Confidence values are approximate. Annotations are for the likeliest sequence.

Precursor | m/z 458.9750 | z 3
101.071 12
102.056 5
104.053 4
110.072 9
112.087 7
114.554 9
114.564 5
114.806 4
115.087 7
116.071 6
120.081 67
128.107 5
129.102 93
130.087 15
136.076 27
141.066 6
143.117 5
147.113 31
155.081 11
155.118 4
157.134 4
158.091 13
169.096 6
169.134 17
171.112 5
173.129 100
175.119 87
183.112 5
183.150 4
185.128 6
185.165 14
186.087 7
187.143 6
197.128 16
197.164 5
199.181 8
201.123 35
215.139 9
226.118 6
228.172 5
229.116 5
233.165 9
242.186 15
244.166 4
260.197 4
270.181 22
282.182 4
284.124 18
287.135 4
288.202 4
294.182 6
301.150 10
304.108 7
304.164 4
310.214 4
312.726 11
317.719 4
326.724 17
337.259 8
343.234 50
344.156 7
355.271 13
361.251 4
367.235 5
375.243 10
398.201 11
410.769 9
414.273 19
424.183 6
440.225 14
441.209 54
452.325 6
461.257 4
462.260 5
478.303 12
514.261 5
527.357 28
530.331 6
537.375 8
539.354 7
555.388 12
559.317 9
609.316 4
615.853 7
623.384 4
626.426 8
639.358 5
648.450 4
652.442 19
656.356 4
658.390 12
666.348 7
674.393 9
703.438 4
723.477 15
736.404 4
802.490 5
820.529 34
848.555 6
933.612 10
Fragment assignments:
147.113	y1+ +K
343.234	y3+ +PV
414.273	y4+ +A
527.357	y5+ +L
626.426	y6+ +V
723.477	y7+ +P
820.529	y8+ +P
410.769	y8++
933.612	y9+ +L
201.123	b2+ +TV
555.388	b5+ +LKL
652.442	b6+ +P
326.724	b6++
848.555	b8+ +PV
129.102	y1-H2O+
130.087	y1-NH3+
228.172	y2-H2O+
183.112	b2-H2O+
537.375	b5-H2O+
317.719	b6-H2O++
173.129	a2+
282.182	internal-LAP
294.182	internal-PPV
310.214	internal-PVL
355.271	internal-LKL
452.325	internal-LKLP
478.303	internal-PPVLA
What it could be:
  TVLKLPPVLAPVK, probability 0.99
Mods: none
Formula: C67H119N15O15
Precursor error: +1.6 ppm
Explained intensity: 43%
Bond coverage: 9 of 12
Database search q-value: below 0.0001
Observed mass: 1373.903 Da

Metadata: Organism(s): Maribacter sp. MAR_2009_72. The sample: strain: MAR_2009_72 (DSM 29384); material: cells; medium: HaHa_100V with 0.3 g/L casamino acids; treatment: galactose; dose: 2 g/L; time: harvest at OD600 0.25. Enzymatic digestion was performed using trypsin. The mass spectrometer used was Q Exactive HF, with HCD as the fragmentation method.